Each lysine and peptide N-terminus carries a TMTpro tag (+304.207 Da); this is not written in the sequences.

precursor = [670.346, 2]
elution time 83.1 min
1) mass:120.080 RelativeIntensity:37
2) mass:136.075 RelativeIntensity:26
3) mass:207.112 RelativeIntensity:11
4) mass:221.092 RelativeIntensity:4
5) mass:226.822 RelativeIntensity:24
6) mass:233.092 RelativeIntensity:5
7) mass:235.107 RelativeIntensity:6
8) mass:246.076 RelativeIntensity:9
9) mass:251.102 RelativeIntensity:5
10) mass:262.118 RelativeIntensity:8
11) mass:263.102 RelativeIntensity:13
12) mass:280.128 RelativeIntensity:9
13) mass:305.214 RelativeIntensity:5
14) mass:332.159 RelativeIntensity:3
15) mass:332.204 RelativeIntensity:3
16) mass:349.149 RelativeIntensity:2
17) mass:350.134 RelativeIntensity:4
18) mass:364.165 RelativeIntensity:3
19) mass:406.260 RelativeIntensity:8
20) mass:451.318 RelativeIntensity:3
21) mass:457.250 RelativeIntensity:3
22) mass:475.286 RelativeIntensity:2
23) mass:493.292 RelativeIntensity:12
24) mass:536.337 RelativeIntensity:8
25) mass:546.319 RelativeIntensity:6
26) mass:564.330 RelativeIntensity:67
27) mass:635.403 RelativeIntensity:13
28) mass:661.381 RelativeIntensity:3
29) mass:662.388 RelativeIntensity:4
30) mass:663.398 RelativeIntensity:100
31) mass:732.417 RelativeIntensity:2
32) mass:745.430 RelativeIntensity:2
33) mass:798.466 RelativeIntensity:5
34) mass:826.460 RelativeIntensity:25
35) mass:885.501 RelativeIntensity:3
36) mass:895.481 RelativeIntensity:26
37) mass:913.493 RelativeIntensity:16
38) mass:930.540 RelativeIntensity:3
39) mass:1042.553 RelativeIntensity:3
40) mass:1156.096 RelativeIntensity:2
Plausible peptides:
1. TSAVYSFNF | 99%
Chemical formula: C57[13C]7H91N11[15N]2O18
Explained intensity: 86%
Bonds covered: 7 of 8
Protein: Outer membrane protein beta-barrel domain-containing protein (Bd3340, Q6MI35)
Residues: 156-164
Precursor neutral mass: 1338.677 Da
Residues whose order the peaks leave open: N8-F9
Annotated peaks:
120.080 → F immonium
136.075 → Y immonium
207.112 → SF-CO internal
233.092 → YS-H2O internal
235.107 → SF internal
251.102 → YS internal
262.118 → y2-H2O
263.102 → y2-NH3
280.128 → y2
305.214 → whole tag
349.149 → SFN internal
406.260 → b1
475.286 → b2-H2O
493.292 → b2
536.337 → a3
546.319 → b3-H2O
564.330 → b3
635.403 → a4
663.398 → b4
798.466 → a5
826.460 → b5
885.501 → a6
895.481 → b6-H2O
913.493 → b6
1042.553 → b7-H2O

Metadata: Peptides were produced with trypsin as the protease. Spectra from Orbitrap Fusion Lumos.